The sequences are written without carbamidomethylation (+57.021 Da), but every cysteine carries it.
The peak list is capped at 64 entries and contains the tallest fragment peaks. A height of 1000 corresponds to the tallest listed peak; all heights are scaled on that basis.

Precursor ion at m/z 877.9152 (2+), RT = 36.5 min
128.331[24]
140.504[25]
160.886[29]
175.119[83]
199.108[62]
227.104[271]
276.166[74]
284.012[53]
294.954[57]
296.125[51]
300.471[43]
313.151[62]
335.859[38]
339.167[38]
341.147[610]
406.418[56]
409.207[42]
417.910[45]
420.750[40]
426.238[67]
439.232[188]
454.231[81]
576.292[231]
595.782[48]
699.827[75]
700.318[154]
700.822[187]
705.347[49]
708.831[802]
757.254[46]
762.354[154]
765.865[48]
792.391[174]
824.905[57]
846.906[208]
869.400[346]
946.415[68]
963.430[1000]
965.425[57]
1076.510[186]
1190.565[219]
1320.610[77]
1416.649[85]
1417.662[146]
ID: (-17.03)-QNLPENISNGEHYTR
Match confidence: 99%
Precursor neutral mass: 1753.816 Da
Fragment ions:
mz,ion
175.119,y1
199.108,internal PE-CO
227.104,internal PE
276.166,y2
339.167,b3
341.147,internal PEN
439.232,y3
454.231,internal NLPE
576.292,y4
595.782,y10++
699.827,y12-H2O++
700.318,y12-NH3++
700.822,y12-NH3++ iso1
708.831,y12++
762.354,y6
792.391,b7
869.400,prec-NH3++
946.415,y8-NH3
963.430,y8
1076.510,y9
1190.565,y10
1416.649,y12
1417.662,y12 iso1

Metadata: Sample source (organism): Homo sapiens. Fragmented using HCD.